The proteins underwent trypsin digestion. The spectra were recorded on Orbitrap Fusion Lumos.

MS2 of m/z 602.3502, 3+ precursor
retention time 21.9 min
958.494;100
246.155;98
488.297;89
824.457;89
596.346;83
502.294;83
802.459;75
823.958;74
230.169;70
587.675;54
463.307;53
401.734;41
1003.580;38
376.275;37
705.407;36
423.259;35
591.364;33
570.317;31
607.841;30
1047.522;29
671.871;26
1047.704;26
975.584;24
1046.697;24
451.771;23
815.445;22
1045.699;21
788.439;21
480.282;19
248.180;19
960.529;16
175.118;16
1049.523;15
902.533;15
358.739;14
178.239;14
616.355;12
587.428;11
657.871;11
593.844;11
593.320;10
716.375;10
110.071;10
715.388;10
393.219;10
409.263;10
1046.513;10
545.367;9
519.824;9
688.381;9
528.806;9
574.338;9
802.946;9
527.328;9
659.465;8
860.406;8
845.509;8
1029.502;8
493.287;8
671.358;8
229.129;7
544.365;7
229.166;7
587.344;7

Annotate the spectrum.
m/z 376.275: y1
m/z 463.307: y2
m/z 591.364: y3
m/z 705.407: y4
m/z 802.459: y5
m/z 401.734: y5²⁺
m/z 960.529: y7
m/z 587.428: b1
m/z 358.739: b2²⁺
m/z 845.509: b3
m/z 423.259: b3²⁺
m/z 902.533: b4
m/z 451.771: b4²⁺
m/z 1003.580: b5
m/z 502.294: b5²⁺
m/z 607.841: b7²⁺
m/z 671.871: b8²⁺
m/z 715.388: b9²⁺
m/z 574.338: y3-NH3
m/z 688.381: y4-NH3
m/z 393.219: y5-NH3²⁺
m/z 493.287: b5-H2O²⁺
m/z 975.584: a5
m/z 596.346: prec-H2O³⁺
m/z 230.169: cleaved tag

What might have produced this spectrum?
[TMT6plex]-K[TMT6plex]EEGTPNQSK[TMT6plex] (99%)

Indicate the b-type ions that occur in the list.
b1, b2, b3, b4, b5, b7, b8 and b9.

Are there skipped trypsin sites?
1 in total, after K1.